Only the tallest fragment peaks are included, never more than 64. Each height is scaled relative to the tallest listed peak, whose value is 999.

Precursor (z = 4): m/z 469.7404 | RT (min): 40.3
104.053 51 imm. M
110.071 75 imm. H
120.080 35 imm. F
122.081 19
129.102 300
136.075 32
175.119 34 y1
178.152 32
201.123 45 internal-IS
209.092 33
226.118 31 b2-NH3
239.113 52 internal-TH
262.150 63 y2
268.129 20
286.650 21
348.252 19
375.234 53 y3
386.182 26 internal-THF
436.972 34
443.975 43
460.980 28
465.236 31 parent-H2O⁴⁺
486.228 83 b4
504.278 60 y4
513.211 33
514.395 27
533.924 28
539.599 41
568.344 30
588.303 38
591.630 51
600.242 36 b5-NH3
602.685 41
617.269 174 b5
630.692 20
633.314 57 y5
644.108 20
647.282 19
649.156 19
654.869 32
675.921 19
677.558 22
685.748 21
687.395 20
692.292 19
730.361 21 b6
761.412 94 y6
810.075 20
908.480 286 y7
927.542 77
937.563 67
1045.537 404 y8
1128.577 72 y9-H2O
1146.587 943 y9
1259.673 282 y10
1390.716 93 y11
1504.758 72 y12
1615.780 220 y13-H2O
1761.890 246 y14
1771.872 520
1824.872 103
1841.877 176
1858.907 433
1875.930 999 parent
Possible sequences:
1. NKENMITHFKEEISR (very high, 99%)
Elemental formula: C80H130N24O26S
Error: +0.9 ppm
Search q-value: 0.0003
From protein: Tax1-binding protein 1 homolog (TAX1BP1, Q2KJE0)
Protein positions: 310-324

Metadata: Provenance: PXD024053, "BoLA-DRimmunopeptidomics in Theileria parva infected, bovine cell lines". Sample organism: Bos taurus. Data were acquired on peptides that had not been treated with a protease.